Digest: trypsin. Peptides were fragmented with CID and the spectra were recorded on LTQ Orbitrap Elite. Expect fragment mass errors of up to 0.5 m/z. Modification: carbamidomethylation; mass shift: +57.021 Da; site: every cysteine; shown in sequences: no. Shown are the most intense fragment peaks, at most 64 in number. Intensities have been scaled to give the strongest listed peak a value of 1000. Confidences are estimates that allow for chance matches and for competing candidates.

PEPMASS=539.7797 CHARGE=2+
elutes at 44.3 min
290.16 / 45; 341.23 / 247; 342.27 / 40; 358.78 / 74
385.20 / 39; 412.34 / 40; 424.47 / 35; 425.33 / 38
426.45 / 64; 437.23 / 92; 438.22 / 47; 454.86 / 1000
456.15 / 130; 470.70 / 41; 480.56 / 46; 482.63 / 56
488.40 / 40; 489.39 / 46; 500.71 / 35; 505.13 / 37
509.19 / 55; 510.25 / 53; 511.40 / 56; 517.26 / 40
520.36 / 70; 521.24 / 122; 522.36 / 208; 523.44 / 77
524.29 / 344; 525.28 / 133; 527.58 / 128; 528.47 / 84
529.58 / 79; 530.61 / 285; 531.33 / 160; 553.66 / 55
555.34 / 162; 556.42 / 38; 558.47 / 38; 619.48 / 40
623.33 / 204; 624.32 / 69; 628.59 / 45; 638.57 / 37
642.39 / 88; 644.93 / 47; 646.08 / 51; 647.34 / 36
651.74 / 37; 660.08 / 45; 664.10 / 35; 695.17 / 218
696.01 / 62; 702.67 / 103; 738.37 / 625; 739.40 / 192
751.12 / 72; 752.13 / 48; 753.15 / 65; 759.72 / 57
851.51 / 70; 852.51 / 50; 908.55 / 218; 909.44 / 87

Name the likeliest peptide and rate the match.
* GIK[+42.0106]DVSFDR, 0.99

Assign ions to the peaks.
y2 290.16, y3 437.23, y4 524.29, y5 623.33, y6 738.37, y7 908.55, y7++ 454.86, b3 341.23, b4 456.15, b5 555.34, b6 642.39, precursor-H2O++ 530.61, y4 isotope 525.28, b5 isotope 556.42, y6 isotope 739.40, y7 isotope 909.44